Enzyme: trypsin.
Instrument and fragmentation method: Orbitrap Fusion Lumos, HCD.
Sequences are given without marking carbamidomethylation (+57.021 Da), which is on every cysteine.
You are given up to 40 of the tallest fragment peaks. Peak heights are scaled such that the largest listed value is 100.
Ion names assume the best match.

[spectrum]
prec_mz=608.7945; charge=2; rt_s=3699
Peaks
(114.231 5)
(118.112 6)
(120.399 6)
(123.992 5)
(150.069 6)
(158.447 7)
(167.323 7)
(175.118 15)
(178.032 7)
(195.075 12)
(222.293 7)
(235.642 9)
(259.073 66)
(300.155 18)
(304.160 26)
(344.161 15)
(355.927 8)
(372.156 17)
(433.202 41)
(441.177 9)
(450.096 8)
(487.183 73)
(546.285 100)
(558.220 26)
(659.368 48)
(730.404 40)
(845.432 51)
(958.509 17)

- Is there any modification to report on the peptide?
  Yes. Mods: cyclisation to pyroglutamate on the N-terminus and oxidation on M2.

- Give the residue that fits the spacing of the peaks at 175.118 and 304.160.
  The observed gap, 129.042, agrees with the residue mass of glutamate (E), 129.043.

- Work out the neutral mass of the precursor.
  The neutral mass is 1215.574 Da, from (m/z − 1.00728) × 2.

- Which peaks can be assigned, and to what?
  175.118 = y1+, 304.160 = y2+, 433.202 = y3+, 546.285 = y4+, 659.368 = y5+, 730.404 = y6+, 845.432 = y7+, 958.509 = y8+, 259.073 = b2+, 372.156 = b3+, 487.183 = b4+, 558.220 = b5+, 195.075 = b2-CH4SO+, 344.161 = a3+, 300.155 = LDA internal

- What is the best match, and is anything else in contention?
  (pyro)-QM(ox)LDAIIEER (prob. 99%)

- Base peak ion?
  The ion observed at m/z 546.285 is y4+. It represents the last 4 residues (IEER), charge 1+.

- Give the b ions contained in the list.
  b2, b3, b4 and b5.

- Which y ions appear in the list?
  y1, y2, y3, y4, y5, y6, y7 and y8.